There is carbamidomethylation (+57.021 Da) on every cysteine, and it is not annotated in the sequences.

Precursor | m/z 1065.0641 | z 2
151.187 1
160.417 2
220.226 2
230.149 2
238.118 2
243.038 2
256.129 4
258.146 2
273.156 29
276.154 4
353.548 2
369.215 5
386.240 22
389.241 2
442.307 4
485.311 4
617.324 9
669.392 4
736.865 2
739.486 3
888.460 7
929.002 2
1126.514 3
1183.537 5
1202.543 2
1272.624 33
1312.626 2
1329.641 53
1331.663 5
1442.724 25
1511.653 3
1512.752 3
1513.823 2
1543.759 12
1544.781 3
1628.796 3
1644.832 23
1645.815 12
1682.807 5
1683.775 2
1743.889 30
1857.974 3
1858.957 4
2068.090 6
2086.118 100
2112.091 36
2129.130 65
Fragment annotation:
  276.154 y2 +EK
  389.241 y3 +L
  617.324 y5 +NN
  888.460 y7 +RD
  1272.624 y11
  1329.641 y12 +G
  1442.724 y13 +L
  1543.759 y14 +T
  1644.832 y15 +T
  1743.889 y16 +V
  929.002 y17++ +I
  273.156 b2 +TK(carb)
  386.240 b3 +I
  485.311 b4 +V
  258.146 y2-H2O
  1312.626 y12-NH3
  256.129 b2-NH3
  369.215 b3-NH3
  669.392 b6-H2O
  2129.130 p
Proposed sequence: TK(carb)IVTTLGPATDRDNNLEK
Certainty: fairly high, 85%
Other contenders: (carb)-TKIVTTLGPATDRDNNLEK (very low, 5%)
The fragments leave the site open.
Mods: carbamylation on K2
Calculated mass: 2128.1124 Da
Precursor mass error: +0.6 ppm
Explained intensity: 61%
Precursor neutral mass: 2128.114 Da

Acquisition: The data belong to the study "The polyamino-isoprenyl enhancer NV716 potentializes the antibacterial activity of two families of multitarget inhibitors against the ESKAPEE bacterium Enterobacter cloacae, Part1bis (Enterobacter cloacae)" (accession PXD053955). Sample from Enterobacter cloacae. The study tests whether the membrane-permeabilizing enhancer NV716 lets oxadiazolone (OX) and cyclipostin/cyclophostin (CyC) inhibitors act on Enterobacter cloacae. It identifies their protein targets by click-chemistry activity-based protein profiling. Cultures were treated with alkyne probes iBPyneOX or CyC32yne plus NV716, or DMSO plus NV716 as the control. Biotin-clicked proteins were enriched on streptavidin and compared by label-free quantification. Sample details: strain: ATCC 23355; material: cell lysate; extract: streptavidin enrichment of click-labelled proteins. Digested with trypsin. The data come from Q Exactive Plus. Fragments with a clear isotope pattern were recalculated as singly charged ions.